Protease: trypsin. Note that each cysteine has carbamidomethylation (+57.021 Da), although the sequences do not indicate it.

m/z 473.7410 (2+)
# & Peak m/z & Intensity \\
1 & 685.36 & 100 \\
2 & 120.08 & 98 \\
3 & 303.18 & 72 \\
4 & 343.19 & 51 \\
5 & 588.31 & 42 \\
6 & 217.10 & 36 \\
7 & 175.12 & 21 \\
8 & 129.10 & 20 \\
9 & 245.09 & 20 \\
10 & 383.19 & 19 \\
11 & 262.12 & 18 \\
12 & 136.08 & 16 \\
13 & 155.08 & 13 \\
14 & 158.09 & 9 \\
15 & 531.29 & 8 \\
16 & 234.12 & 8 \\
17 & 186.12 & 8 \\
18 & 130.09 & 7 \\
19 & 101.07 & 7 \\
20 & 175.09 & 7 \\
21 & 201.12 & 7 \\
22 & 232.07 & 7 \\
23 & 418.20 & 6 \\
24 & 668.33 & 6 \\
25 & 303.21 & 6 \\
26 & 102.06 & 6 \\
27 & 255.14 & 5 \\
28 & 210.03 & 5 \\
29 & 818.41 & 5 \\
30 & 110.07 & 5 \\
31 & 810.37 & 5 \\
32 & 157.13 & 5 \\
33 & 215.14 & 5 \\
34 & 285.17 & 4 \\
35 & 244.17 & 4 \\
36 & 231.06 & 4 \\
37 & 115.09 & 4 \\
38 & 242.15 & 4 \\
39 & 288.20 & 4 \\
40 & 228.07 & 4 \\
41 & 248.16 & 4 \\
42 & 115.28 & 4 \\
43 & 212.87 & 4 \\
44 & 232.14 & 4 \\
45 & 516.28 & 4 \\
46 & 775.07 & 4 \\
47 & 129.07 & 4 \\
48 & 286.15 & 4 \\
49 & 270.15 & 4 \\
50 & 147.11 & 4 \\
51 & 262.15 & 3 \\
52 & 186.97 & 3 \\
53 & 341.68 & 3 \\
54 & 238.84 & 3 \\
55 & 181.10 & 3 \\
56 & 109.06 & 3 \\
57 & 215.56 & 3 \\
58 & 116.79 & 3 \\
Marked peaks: y(1) +R 175.12, y(2) +Q 303.18, y(3) +D 418.20, y(4) +L 531.29, y(5) +G 588.31, y(6) +P 685.36, y(6)++ 343.19, b(2) +FN 262.12, y(1)-NH3 158.09, y(2)-H2O 285.17, y(2)-NH3 286.15, y(6)-NH3 668.33, b(2)-NH3 245.09, a(2) 234.12, internal-PG 155.08, internal-PGLD 383.19, Q immonium 101.07, F immonium 120.08
Best candidate: FNPGLDQR, near certain
Modified residues: none | Molecular formula: C41H63N13O13 | Calculated monoisotopic mass: 945.4668 Da | Precursor mass error: +0.7 ppm | Share of listed intensity explained: 68% | Bond coverage: 6 of 7 | Residues the ladder does not order: F1-N2